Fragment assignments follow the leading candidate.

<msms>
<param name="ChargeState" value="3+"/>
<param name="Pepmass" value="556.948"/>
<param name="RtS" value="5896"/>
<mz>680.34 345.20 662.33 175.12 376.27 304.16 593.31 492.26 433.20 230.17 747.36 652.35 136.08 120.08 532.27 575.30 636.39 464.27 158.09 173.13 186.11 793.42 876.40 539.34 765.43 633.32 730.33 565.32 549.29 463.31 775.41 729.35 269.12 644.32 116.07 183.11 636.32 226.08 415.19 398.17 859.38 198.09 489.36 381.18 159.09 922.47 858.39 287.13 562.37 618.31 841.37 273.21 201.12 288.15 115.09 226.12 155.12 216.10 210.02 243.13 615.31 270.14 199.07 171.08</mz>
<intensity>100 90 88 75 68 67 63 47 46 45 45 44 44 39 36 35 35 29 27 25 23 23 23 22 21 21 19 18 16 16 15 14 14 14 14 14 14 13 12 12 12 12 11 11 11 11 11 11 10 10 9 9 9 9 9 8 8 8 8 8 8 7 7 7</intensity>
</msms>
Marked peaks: 175.12 y1; 304.16 y2; 433.20 y3; 532.27 y4; 633.32 y5; 747.36 y6; 876.40 y7; 345.20 b1; 492.26 b2; 593.31 b3; 680.34 b4; 793.42 b5; 922.47 b6; 158.09 y1-NH3; 287.13 y2-NH3; 415.19 y3-H2O; 615.31 y5-H2O; 729.35 y6-H2O; 730.33 y6-NH3; 858.39 y7-H2O; 859.38 y7-NH3; 575.30 b3-H2O; 662.33 b4-H2O; 775.41 b5-H2O; 464.27 a2; 565.32 a3; 652.35 a4; 765.43 a5; 173.13 int. SL-CO; 183.11 int. SL-H2O; 198.09 int. NT-H2O; 201.12 int. SL; 216.10 int. NT; 243.13 int. LE; 120.08 immonium F; 230.17 tag ion
Sequence: (tmt)-DFTSLENTVEER - secure
Modifications: a TMT 6/10/11-plex tag on the N-terminus
Chemical formula: C68[13C]4H114N17[15N]O27
Bond coverage: 11 of 11
From protein: Cytoskeleton-associated protein 4 (CKAP4, Q07065)
Location: 229-240
Organism: Homo sapiens
Measured neutral mass: 1667.822 Da
Residues the ladder does not order: none

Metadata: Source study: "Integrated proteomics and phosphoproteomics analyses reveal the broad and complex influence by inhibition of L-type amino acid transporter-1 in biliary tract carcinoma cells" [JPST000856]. The sample originates from Homo sapiens. The proteins underwent trypsin digestion. Spectra were acquired on Q Exactive.